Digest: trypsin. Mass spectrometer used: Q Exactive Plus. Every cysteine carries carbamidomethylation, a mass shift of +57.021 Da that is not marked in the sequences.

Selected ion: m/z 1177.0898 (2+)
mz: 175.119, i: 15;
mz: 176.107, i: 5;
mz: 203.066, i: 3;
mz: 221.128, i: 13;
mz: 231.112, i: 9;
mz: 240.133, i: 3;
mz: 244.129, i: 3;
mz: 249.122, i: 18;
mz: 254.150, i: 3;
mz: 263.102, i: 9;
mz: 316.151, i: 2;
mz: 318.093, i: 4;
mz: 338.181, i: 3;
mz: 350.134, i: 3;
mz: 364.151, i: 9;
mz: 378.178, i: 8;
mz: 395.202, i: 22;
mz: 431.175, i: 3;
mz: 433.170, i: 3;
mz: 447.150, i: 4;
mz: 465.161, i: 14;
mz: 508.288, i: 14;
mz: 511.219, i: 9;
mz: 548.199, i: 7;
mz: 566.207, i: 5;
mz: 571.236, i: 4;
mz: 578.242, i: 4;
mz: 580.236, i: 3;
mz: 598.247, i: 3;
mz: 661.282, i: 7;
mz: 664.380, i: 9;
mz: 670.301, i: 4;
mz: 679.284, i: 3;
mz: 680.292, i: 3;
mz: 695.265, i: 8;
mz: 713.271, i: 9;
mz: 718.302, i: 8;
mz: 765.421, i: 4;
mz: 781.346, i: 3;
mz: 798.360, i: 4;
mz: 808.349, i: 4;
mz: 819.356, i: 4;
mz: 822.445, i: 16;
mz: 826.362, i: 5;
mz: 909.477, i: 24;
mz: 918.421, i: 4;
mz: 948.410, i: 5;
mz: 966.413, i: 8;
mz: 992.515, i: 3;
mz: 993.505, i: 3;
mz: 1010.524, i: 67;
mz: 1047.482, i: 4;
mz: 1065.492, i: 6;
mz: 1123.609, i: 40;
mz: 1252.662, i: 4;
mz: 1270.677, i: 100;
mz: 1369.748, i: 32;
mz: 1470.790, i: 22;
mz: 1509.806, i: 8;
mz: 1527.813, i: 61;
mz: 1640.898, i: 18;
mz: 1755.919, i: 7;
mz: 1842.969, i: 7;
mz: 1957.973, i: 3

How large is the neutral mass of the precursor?
Multiplying (m/z − 1.00728) by 2 gives a neutral mass of 2352.165 Da.

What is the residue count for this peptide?
Residue count: 22.

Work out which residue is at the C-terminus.
R = arginine.

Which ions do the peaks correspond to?
y1 +R 175.12
y2 +Y 338.18
y3 +G 395.20
y4 +I 508.29
y6 +GV 664.38
y7 +T 765.42
y8 +G 822.45
y9 +S 909.48
y10 +T 1010.52
y11 +I 1123.61
y12 +F 1270.68
y13 +V 1369.75
y14 +T 1470.79
y15 +G 1527.81
y16 +L 1640.90
y17 +D 1755.92
y18 +S 1842.97
y19 +D 1957.97
b2 +FT 249.12
b4 +FD 511.22
b5 +S 598.25
b6 +D 713.27
b7 +L 826.36
y10-H2O 992.52
y10-NH3 993.51
y12-H2O 1252.66
y15-H2O 1509.81
b2-H2O 231.11
b3-H2O 378.18
b5-H2O 580.24
b6-H2O 695.27
b7-H2O 808.35
b9-H2O 966.41
b10-H2O 1065.49
a2 221.13
a7 798.36
int. DS 203.07
int. FD 263.10
int. SDL 316.15
int. DSD 318.09
int. FDS 350.13
int. TFD 364.15
int. DSDL 431.18
int. FDSD 465.16

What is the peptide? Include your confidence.
1. FTFDSDLGTVFITSGTGVIGYR (99%)

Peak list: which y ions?
y1, y2, y3, y4, y6, y7, y8, y9, y10, y11, y12, y13, y14, y15, y16, y17, y18 and y19.

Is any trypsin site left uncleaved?
It has none.

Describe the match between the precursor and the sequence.
Using the theoretical m/z of 1177.0892, one obtains an error of +0.5 ppm.